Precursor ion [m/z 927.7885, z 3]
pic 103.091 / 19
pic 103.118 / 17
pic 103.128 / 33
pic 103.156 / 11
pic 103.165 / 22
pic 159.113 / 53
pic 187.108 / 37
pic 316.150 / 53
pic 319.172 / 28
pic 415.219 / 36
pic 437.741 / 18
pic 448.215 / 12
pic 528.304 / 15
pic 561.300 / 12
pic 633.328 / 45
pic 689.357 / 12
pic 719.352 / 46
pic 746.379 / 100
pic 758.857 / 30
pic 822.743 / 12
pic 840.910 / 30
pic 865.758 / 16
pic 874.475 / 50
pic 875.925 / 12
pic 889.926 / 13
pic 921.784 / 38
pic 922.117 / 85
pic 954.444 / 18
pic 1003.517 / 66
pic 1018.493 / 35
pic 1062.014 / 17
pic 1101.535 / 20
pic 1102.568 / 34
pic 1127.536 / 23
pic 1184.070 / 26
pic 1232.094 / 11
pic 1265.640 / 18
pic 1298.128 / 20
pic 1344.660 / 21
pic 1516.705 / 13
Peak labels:
- a2, 159.113
- b2, 187.108
- b3, 316.150
- y3, 319.172
- b4, 415.219
- y8++, 437.741
- y4, 448.215
- b5, 528.304
- y5, 561.300
- y11++, 633.328
- y6, 689.357
- y13++, 719.352
- y7, 746.379
- b14++, 758.857
- y22+++, 822.743
- y15++, 840.910
- y23+++, 865.758
- y8, 874.475
- b16++, 889.926
- precursor-H2O+++, 921.784
- precursor-NH3+++, 922.117
- b17++, 954.444
- y9, 1003.517
- b18++, 1018.493
- y19++, 1062.014
- b10, 1101.535
- y20++, 1127.536
- y21++, 1184.070
- b22++, 1232.094
- y11, 1265.640
- y23++, 1298.128
- b12, 1344.660
- b14, 1516.705
Proposed sequence: SVEVLMGRNDKDGDYVEKGQLEGSR
Certainty: secure, 99%
Other possibilities: none
Modifications: none; Formula: C115H189N35O43S; Calculated monoisotopic mass: 2780.3399 Da; Matched intensity: 87%; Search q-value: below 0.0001; Protein match: Hyalurononglucosaminidase (Amuc_0052, B2ULA9); Residues: 638-662

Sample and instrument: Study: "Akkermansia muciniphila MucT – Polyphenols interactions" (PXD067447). Source species: Akkermansia muciniphila ATCC BAA-835. Sample conditions: strain: MucT (ATCC BAA-835); material: cells; medium: basal medium; treatment: vehicle control; time: 21 h. The digesting enzyme was trypsin. Instrument and fragmentation method: Orbitrap Exploris 480, HCD.